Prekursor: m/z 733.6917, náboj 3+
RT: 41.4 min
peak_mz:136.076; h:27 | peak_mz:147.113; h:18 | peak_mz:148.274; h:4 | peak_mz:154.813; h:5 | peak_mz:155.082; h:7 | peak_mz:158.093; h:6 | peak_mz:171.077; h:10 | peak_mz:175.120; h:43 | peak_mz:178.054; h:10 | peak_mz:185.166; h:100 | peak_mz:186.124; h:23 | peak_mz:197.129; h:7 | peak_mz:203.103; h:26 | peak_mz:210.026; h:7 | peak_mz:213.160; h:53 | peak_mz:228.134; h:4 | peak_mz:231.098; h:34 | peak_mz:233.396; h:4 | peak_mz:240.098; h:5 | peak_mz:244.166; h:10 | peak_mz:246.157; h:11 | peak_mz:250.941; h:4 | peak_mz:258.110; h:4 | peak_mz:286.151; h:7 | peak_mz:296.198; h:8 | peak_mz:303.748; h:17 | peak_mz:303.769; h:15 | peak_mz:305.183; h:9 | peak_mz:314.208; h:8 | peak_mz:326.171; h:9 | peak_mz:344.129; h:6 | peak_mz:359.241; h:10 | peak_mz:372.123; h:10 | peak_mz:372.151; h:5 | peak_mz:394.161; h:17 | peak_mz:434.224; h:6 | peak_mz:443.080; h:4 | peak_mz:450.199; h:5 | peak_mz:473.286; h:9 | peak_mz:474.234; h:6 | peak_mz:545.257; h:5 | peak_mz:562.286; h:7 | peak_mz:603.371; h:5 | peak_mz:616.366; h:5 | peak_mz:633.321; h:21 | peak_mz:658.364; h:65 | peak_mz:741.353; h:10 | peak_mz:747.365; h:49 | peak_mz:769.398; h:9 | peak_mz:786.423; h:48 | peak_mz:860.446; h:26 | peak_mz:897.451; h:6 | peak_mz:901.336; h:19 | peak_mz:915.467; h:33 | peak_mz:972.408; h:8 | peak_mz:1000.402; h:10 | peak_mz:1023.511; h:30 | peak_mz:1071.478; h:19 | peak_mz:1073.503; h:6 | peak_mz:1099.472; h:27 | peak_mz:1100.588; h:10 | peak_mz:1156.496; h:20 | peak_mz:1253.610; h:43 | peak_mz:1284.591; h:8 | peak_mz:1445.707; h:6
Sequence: C(+39.99)DLEDERVVGKEQGQNLAR
Conf.: 0.70
Other candidates: none
Neutral mass: 2198.053 Da
Assignments:
- y(1)-17, 158.093
- y(1), 175.120
- y(2), 246.157
- a(3), 344.129
- y(3), 359.241
- b(3), 372.123
- y(4), 473.286
- y(6), 658.364
- y(7)-17, 769.398
- y(7), 786.423
- y(8)-18, 897.451
- b(7), 901.336
- y(8), 915.467
- a(8), 972.408
- b(8), 1000.402
- a(9), 1071.478
- b(9), 1099.472
- y(10), 1100.588
- b(10), 1156.496
- b(11), 1284.591

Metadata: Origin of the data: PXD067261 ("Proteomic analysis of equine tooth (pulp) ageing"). Biological source: Equus caballus. Label-free proteomics of horse cheek tooth dental pulp to characterise protein changes with ageing and dental disease. Teeth came from mature adult, old healthy and diseased (apical infection) horses, with old healthy teeth as age-matched controls for disease. Protease for the digest: trypsin. Acquisition instrument: Q Exactive HF.